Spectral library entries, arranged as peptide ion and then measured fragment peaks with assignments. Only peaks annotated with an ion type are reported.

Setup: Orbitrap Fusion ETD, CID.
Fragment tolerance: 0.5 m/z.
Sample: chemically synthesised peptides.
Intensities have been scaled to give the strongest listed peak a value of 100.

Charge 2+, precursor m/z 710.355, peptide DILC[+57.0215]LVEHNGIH
```text
440.26[12] <y4>
502.29[12] <b4>
539.83[26] <y9++>
577.24[24] <y5>
587.24[10] <a5 or y10-H2O++>
596.44[44] <y10++>
615.39[14] <b5>
652.92[26] <y11++>
686.34[9] <a6>
688.30[42] <y6-H2O>
701.17[100] <parent-H2O++>
805.40[39] <y7>
806.46[9] <y7 13C>
843.50[19] <b7>
918.45[26] <y8>
1078.53[25] <y9>
1094.59[10] <b9>
1264.60[87] <b11>
1265.63[18] <b11 13C>
```
Match probability: 99%

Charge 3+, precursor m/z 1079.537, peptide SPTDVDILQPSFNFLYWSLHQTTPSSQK
```text
500.22[2] <b5>
528.29[3] <y5-H2O>
546.33[3] <y5>
615.28[4] <b6>
710.38[3] <b7-H2O>
728.34[7] <b7>
729.33[2] <b7 13C>
823.43[3] <b8-H2O>
824.52[1] <b8-H2O 13C>
841.37[8] <b8>
842.45[2] <b8 13C>
951.51[4] <b9-H2O>
969.41[16] <b9>
970.44[6] <b9 13C>
1013.46[2] <y9>
1134.78[100] <y19++>
1189.92[15] <y20-H2O++ or y20-NH3++>
1198.79[23] <y20++>
1255.36[39] <y21++>
1311.89[11] <y22++>
1369.38[21] <y23++>
1418.92[5] <y24++>
1476.52[4] <y25++>
```
Match probability: 99%

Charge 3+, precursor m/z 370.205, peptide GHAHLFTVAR
```text
120.07[10] <F immonium>
175.09[6] <y1>
195.13[8] <b2>
246.10[8] <y2>
258.61[12] <b5++>
332.30[52] <b6++>
364.22[100] <parent-H2O+++>
403.20[28] <b4>
404.16[7] <b4 13C>
446.25[63] <y4>
447.24[13] <y4 13C>
457.89[29] <y8++>
516.24[17] <b5>
593.37[25] <y5>
594.34[6] <y5 13C>
```
Match probability: 99%